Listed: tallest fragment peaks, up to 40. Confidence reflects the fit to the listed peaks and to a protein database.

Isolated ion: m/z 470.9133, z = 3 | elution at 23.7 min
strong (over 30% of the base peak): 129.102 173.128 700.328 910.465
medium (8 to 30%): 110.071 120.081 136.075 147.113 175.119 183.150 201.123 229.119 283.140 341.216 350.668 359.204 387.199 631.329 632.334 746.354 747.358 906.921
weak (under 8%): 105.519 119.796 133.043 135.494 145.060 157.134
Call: SIDGKPIPEDSPR [highly likely, 90%]
Elemental formula: C60H99N17O22 | Theoretical neutral mass: 1409.7151 Da | Cleavages seen: 5 of 12 | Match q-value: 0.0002 | Protein match: LEM3/CDC50 family protein (TGME49_247380, S8ERS6) | Position in protein: 704-716 | Taxon: Toxoplasma gondii | Measured neutral mass: 1409.718 Da | Stretches of unproven order: S1-I2, D3-K5, P6-I7, P8-D10, S11-P12
Fragment matches: [(173.13, "a2"), (175.12, "y1"), (201.12, "b2"), (229.12, "internal ID"), (350.67, "y6^2"), (359.20, "y3"), (700.33, "y6"), (910.47, "y8")]

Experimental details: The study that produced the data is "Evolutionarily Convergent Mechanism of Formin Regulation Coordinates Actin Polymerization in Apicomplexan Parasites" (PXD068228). The sample was prepared from Toxoplasma gondii ME49. Sample conditions: strain: ME49; extract: in-gel tryptic digest. Peptides were generated by digestion with trypsin. Note that the instrument was Orbitrap Eclipse.